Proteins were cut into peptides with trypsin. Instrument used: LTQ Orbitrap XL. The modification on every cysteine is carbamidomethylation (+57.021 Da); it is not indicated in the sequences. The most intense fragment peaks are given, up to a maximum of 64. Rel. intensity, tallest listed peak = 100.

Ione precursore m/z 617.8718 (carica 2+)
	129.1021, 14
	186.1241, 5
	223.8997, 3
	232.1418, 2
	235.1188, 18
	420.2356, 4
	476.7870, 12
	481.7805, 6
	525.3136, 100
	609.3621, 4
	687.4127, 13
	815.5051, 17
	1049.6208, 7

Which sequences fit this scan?
GKPHKQTIIGR
Estimated probability: 99%
Other candidates: none

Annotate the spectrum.
186.1241 -> b2, 232.1418 -> y2, 235.1188 -> internal PH, 420.2356 -> b4, 476.7870 -> y8²⁺, 525.3136 -> y9²⁺, 609.3621 -> parent-NH3²⁺, 687.4127 -> y6, 815.5051 -> y7, 1049.6208 -> y9

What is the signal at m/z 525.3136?
At m/z 525.3136: y9²⁺, corresponding to the last 9 residues (PHKQTIIGR), charge 2+.